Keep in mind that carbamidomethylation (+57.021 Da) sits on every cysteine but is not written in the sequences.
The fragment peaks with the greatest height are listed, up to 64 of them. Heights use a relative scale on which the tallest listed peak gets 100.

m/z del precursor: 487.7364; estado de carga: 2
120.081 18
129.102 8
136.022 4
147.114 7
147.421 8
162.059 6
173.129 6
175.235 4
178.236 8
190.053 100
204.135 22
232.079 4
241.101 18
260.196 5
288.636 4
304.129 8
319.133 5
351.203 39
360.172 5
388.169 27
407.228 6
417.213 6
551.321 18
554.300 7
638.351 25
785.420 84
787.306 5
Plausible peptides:
- (+42.01)-M(+15.99)FSSIFGK | 99%
Chemical formula: C45H67N9O13S
Mass error: +0.4 ppm
Backbone bonds with an ion: 6 of 7
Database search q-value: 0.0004
Neutral mass: 973.458 Da
Peak labels: 147.114 (y(1) +K) | 204.135 (y(2) +G) | 351.203 (y(3) +F) | 551.321 (y(5) +SI) | 638.351 (y(6) +S) | 785.420 (y(7) +F) | 190.053 (b(1) +(+42.01)-M(+15.99)) | 129.102 (y(1)-H2O) | 162.059 (a(1)) | 120.081 (imm. F)

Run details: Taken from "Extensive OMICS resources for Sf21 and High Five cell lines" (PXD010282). Species listed for the study: Spodoptera frugiperda and Trichoplusia ni. The sample: strain: High Five; material: cells; extract: tryptic peptides, high pH reversed-phase prefractionated; method: MaxQuant Andromeda peak list, HCD FTMS. Protease used: trypsin. Fragment peaks have been charge-reduced to 1+ wherever their charge could be determined.